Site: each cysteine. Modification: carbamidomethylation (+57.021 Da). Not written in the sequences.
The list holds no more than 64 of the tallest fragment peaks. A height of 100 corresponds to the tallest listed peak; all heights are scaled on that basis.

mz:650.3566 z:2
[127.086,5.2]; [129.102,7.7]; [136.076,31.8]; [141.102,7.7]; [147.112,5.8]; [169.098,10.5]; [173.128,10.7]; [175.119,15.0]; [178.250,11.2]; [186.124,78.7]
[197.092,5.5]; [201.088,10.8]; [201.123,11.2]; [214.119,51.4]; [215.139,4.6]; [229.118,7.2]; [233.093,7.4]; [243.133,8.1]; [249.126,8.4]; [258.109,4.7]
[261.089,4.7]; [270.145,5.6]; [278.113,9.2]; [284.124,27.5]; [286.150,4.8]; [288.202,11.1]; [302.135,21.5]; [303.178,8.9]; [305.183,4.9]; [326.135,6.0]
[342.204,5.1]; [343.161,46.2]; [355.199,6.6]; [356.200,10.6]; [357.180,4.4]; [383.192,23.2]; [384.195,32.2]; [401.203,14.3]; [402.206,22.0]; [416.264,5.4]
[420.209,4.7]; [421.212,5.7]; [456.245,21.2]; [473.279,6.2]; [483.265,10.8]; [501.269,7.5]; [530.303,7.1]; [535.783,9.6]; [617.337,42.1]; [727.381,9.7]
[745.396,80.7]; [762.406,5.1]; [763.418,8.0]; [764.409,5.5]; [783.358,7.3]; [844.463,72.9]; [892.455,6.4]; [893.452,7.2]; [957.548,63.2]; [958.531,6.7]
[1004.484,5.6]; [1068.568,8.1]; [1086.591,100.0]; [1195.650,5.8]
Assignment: NVELVQSNIQR
Match probability: 50%
Other possibilities: NVELVQSNLQR, probability 50%
These differ only by I and L, which have the same mass.
Neutral mass: 1298.699 Da
Matched peaks (best match):
[127.086,5.2] "unassigned"; [129.102,7.7] "unassigned"; [136.076,31.8] "unassigned"; [141.102,7.7] "unassigned"; [147.112,5.8] "unassigned"; [169.098,10.5] "unassigned"; [173.128,10.7] "unassigned"; [175.119,15.0] "y1"; [178.250,11.2] "unassigned"; [186.124,78.7] "a2"
[197.092,5.5] "b2-17"; [201.088,10.8] "unassigned"; [201.123,11.2] "internal VE-28"; [214.119,51.4] "b2"; [215.139,4.6] "internal EL-28"; [229.118,7.2] "internal VE"; [233.093,7.4] "unassigned"; [243.133,8.1] "internal EL"; [249.126,8.4] "unassigned"; [258.109,4.7] "unassigned"
[261.089,4.7] "unassigned"; [270.145,5.6] "unassigned"; [278.113,9.2] "unassigned"; [284.124,27.5] "unassigned"; [286.150,4.8] "y2-17"; [288.202,11.1] "unassigned"; [302.135,21.5] "unassigned"; [303.178,8.9] "y2"; [305.183,4.9] "unassigned"; [326.135,6.0] "b3-17"
[342.204,5.1] "internal VEL"; [343.161,46.2] "b3"; [355.199,6.6] "unassigned"; [356.200,10.6] "unassigned"; [357.180,4.4] "unassigned"; [383.192,23.2] "unassigned"; [384.195,32.2] "unassigned"; [401.203,14.3] "unassigned"; [402.206,22.0] "unassigned"; [416.264,5.4] "y3"
[420.209,4.7] "unassigned"; [421.212,5.7] "unassigned"; [456.245,21.2] "b4"; [473.279,6.2] "unassigned"; [483.265,10.8] "unassigned"; [501.269,7.5] "unassigned"; [530.303,7.1] "y4"; [535.783,9.6] "unassigned"; [617.337,42.1] "y5"; [727.381,9.7] "y6-18"
[745.396,80.7] "y6"; [762.406,5.1] "unassigned"; [763.418,8.0] "unassigned"; [764.409,5.5] "unassigned"; [783.358,7.3] "unassigned"; [844.463,72.9] "y7"; [892.455,6.4] "unassigned"; [893.452,7.2] "unassigned"; [957.548,63.2] "y8"; [958.531,6.7] "unassigned"
[1004.484,5.6] "unassigned"; [1068.568,8.1] "unassigned"; [1086.591,100.0] "y9"; [1195.650,5.8] "unassigned"

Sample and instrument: Sample organism: Moorella thermoacetica ATCC 39073. The sample: strain: ATCC 39073. The protease used was trypsin. Instrument = Orbitrap Fusion Lumos; fragmentation = HCD.